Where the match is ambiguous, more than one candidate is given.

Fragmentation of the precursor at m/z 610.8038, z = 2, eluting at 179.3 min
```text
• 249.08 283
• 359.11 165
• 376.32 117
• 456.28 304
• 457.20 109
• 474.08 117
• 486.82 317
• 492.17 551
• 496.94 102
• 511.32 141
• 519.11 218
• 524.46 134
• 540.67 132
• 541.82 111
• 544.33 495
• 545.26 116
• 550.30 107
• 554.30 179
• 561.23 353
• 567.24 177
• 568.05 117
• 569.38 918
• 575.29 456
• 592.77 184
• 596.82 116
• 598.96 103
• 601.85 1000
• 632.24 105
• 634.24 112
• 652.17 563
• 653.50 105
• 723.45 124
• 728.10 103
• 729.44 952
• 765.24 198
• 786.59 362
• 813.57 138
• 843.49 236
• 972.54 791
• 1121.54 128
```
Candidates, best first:
1) (tmt)-LLLC(cam)GGEDD, firm
Formula: C48[13C]4H86N11[15N]O19S
Error: -2.2 ppm
Explained intensity: 59%
Bond coverage: 6 of 8
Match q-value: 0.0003
Cleavage: one end was not made by the enzyme
Interpreted peaks: y2 (249.08), b2 (456.28), b2 M+1 (457.20), y5-H2O (474.08), y5 (492.17), b3 (569.38), p-H2O^2 (601.85), y6-H2O (634.24), y6 (652.17), b4 (729.44), y7 (765.24), b5 (786.59), b6 (843.49), b7 (972.54)

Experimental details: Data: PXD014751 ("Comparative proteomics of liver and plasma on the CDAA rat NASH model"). The biological source of the sample is Rattus norvegicus. Sample details: strain: Han Wistar (RjHan:WI); time: 12 weeks on diet; diet: CDAA and CSAA animals mixed in one TMT plex. Proteolysis: trypsin. Run on Orbitrap Fusion Lumos, fragmented with CID. Expect fragment mass errors of up to 0.5 m/z.